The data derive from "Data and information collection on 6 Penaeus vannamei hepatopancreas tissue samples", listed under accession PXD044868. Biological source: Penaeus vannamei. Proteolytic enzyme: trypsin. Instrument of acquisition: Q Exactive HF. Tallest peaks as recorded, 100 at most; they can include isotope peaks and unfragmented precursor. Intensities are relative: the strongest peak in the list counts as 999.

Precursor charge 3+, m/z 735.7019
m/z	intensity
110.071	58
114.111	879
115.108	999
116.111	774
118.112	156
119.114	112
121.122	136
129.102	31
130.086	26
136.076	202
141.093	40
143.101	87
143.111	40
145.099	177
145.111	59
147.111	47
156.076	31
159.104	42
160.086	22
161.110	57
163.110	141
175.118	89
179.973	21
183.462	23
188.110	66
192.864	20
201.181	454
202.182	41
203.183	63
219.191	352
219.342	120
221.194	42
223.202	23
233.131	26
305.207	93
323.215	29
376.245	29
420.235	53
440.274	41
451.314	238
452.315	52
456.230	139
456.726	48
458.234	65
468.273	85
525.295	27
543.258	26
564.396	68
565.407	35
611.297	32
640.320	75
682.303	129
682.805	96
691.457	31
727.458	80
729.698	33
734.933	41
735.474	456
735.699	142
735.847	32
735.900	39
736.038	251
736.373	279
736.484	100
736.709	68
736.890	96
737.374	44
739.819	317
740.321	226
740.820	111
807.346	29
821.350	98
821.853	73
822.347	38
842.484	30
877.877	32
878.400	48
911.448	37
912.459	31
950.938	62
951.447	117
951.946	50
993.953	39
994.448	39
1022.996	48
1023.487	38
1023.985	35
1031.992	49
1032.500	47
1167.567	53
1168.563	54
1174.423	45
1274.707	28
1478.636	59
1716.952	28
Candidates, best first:
#1 [+304.2054]-YGDRDSSYDDYLK[+304.2054]: 99%
Modified residues: an iTRAQ 8-plex tag on the N-terminus and an iTRAQ 8-plex tag on K13
Elemental formula: C83[13C]14H145N23[15N]2O33
Calculated monoisotopic mass: 2204.0847 Da
Mass error: -0.4 ppm
Matched intensity: 59%
Source protein: Cofilin/actin-depolymerizing factor (C7M84_014722, A0A3R7Q305)
Organism: Penaeus vannamei
Precursor neutral mass: 2204.084 Da
Fragment ions: {"451.31": "y1", "564.40": "y2", "727.46": "y3", "842.48": "y4", "468.27": "b1", "525.30": "b2", "640.32": "b3", "911.45": "b5", "456.23": "b5 2+", "543.26": "b7 2+", "682.30": "b9 2+", "1478.64": "b10", "739.82": "b10 2+", "821.35": "b11 2+", "877.88": "b12 2+", "440.27": "a1", "729.70": "parent-H2O 3+", "735.70": "parent 3+", "136.08": "imm Y", "114.11": "reporter ion", "115.11": "reporter ion", "116.11": "reporter ion", "118.11": "reporter ion", "119.11": "reporter ion", "121.12": "reporter ion", "452.32": "y1 13C", "682.81": "b9 2+ 13C", "736.04": "parent 3+ 13C", "736.37": "parent 3+ 13C2", "736.71": "parent 3+ 13C3", "740.32": "b10 2+ 13C", "740.82": "b10 2+ 13C2", "821.85": "b11 2+ 13C"}